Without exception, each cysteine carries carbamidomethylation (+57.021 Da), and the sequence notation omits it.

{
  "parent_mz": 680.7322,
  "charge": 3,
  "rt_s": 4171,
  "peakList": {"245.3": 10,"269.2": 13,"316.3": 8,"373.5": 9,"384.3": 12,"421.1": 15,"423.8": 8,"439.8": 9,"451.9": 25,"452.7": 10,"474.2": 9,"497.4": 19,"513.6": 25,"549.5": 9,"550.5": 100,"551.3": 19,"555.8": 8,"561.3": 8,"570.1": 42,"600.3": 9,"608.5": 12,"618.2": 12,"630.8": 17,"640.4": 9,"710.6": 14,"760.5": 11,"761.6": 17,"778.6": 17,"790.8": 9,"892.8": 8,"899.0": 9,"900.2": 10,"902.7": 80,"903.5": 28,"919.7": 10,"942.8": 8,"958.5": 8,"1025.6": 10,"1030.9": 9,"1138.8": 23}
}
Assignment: ALGAALGRPAFIPFPSTVVR
Probability correct: 0.99
Modifications: none
Elemental formula: C96H154N26O23
Share of listed intensity explained: 50%
Backbone bonds with an ion: 9 of 19
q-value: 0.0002
Precursor neutral mass: 2039.175 Da
Order not fixed by the main ion series: A1-G3, G7-R8, P9-A10, P13-S16, V18-R20
Labelled peaks: y3 (373.5), b5 (384.3), b10++ (439.8), y8++ (451.9), y4 (474.2), b6 (497.4), b11++ (513.6), b12++ (570.1), y11-H2O++ (608.5), y6-H2O (640.4), b8 (710.6), y17++ (900.2), y8 (902.7), y8 iso1 (903.5), y18-H2O++ (919.7), b11 (1025.6), b12 (1138.8)

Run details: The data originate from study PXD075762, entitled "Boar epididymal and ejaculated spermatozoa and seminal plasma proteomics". The biological source of the sample is Sus scrofa domesticus. SDS protein extraction, SDS-PAGE (4-20%) cut into 20 bands, in-gel digestion, C18 zip-tip cleanup; nanoLC (PepMap C18 50 cm, 90 min gradient) on LTQ Orbitrap Velos, positive DDA top-20 CID. Digestion: trypsin. Instrument: LTQ Orbitrap Velos; fragmentation: CID. Fragments were measured at unit resolution, so match them within 0.5 m/z.